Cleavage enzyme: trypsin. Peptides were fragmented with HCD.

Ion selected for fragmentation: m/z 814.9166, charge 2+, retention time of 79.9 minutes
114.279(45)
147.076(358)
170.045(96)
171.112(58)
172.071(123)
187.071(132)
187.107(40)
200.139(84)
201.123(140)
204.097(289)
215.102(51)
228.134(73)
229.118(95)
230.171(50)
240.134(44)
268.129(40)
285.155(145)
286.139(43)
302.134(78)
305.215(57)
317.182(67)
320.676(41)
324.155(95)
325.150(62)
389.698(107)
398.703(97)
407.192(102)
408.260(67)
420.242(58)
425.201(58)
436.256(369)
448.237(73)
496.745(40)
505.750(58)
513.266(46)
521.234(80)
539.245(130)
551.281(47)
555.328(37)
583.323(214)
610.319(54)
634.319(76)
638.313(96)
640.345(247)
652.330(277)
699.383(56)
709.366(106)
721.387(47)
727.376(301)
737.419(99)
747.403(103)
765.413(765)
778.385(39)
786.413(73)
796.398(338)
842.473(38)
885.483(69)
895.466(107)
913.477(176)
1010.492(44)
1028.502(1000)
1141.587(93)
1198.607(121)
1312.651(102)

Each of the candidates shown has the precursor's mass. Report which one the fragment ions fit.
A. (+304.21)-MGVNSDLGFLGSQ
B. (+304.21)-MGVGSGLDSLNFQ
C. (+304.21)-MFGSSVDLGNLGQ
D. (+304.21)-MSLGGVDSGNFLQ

(+304.21)-MFGSSVDLGNLGQ, choice C.

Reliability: almost certain
Labelled peaks:
b7: 1028.502
b1: 436.256
y1: 147.076
b5-H2O: 796.398
b4: 727.376
y2: 204.097
b3: 640.345
b2: 583.323
b6: 913.477
LGN internal: 285.155
DL-CO internal: 201.123
y2-NH3: 187.071
GN internal: 172.071
b9: 1198.607
b6-H2O: 895.466
b4-H2O: 709.366
b10: 1312.651
DL internal: 229.118
b8: 1141.587
NL-CO internal: 200.139
SVD internal: 302.134
NL internal: 228.134
a6: 885.483
a1: 408.260
y3: 317.182
LG internal: 171.112
cleaved tag: 305.215
a4: 699.383
VD internal: 215.102
b7-H2O: 1010.492
DLG internal: 286.139
SV internal: 187.107
a2: 555.328